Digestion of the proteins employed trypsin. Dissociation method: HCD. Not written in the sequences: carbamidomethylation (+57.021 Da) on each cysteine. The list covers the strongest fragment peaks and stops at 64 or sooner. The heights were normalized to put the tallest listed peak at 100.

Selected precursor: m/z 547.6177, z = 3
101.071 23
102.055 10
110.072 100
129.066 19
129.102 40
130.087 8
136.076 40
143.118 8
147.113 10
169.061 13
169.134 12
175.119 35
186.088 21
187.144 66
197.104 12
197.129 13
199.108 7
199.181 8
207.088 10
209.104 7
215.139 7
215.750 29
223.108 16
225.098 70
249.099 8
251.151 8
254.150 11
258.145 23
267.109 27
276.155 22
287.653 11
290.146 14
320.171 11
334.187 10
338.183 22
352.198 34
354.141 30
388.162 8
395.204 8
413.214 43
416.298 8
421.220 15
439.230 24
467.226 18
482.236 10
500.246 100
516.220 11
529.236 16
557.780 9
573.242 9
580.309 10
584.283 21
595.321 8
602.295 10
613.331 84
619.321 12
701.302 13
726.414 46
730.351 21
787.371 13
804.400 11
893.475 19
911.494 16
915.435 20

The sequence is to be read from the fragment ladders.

The precursor has m/z 547.6177 and charge 3+, which gives a neutral mass of 1639.831 Da.

y-ion series, C-terminus onward, starting at 19.018 (water plus a proton):
y1 147.113: +128.095 = K
y2 276.155: +129.042 = E
y3 413.214: +137.059 = H
y4 500.246: +87.032 = S
y5 613.331: +113.085 = L/I
y6 726.414: +113.083 = L/I
y8 911.494: +185.080 = a gap that fits A + N, or G + Q (order open)
End of the y ladder to MH+: 729.34 = residues not identified by this step

Series: b; read from: N-terminus; start: a proton (1.007):
b2 215.139: +214.132 = a gap that fits L/I + T (order open)
b3 352.198: +137.059 = H
b4 439.230: +87.032 = S
b5 602.295: +163.065 = Y
b6 730.351: +128.056 = Q
b7 787.371: +57.020 = G
b8 915.435: +128.064 = Q

Partial sequence: [gap 214.132]HSYQGQLLSHEK. Any L could be I.

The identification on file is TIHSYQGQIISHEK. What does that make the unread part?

214.132 = TI (calculated 214.132)
Calculated mass 1639.832 Da; observed 1639.831 Da.

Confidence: almost certain
Labelled peaks: 101.071 imm. Q | 102.055 imm. E | 110.072 imm. H | 129.102 y1-18 | 130.087 y1-17 | 136.076 imm. Y | 147.113 y1 | 186.088 int. QG | 187.144 a2 | 197.104 int. HS-28 | 197.129 b2-18 | 207.088 int. HS-18 | 215.139 b2 | 225.098 int. HS | 249.099 int. HE-18 | 251.151 int. IH | 258.145 y2-18 | 267.109 int. HE | 276.155 y2 | 320.171 int. IHS-18 | 334.187 b3-18 | 338.183 int. IHS | 352.198 b3 | 354.141 int. SHE | 388.162 int. HSY | 395.204 y3-18 | 413.214 y3 | 421.220 b4-18 | 439.230 b4 | 467.226 int. ISHE | 482.236 y4-18 | 500.246 y4 | 516.220 int. HSYQ | 584.283 b5-18 | 595.321 y5-18 | 602.295 b5 | 613.331 y5 | 726.414 y6 | 730.351 b6 | 787.371 b7 | 911.494 y8 | 915.435 b8